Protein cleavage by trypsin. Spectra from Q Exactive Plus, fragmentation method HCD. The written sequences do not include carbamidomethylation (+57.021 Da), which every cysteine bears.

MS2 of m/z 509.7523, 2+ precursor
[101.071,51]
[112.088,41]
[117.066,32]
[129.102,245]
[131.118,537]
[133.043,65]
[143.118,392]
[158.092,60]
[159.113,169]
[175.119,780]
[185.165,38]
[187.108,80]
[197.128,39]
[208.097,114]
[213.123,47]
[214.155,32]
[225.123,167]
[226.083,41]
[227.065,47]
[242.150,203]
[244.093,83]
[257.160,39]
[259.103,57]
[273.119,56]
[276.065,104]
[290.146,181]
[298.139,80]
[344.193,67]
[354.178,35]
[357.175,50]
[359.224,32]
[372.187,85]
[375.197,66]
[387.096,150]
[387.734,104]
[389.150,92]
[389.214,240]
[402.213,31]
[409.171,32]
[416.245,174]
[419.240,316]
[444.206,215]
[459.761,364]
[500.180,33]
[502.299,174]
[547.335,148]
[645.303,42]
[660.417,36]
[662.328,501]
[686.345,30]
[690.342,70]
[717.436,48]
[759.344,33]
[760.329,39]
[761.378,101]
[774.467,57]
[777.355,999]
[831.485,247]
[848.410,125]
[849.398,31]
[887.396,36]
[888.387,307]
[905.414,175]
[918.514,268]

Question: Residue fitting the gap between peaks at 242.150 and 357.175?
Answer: The residue matching the gap of 115.025 is aspartate (D), residue mass 115.027.

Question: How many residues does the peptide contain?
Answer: 8 amino acid residues.

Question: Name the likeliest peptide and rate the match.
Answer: {"LQDCLVDR": "99%"}

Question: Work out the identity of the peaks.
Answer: 175.119 y1; 290.146 y2; 389.214 y3; 502.299 y4; 662.328 y5; 777.355 y6; 905.414 y7; 242.150 b2; 357.175 b3; 158.092 y1-NH3; 273.119 y2-NH3; 372.187 y3-NH3; 645.303 y5-NH3; 759.344 y6-H2O; 760.329 y6-NH3; 887.396 y7-H2O; 888.387 y7-NH3; 444.206 y7-H2O^2; 225.123 b2-NH3; 500.180 b4-NH3; 214.155 a2; 244.093 int(QD); 276.065 int(DC); 389.150 int(DCL); 101.071 Imm-Q; 112.088 Imm-R-NH3; 133.043 Imm-C(cam)

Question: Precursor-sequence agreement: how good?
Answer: The theoretical m/z is 509.7529, which gives an error of -1.3 ppm.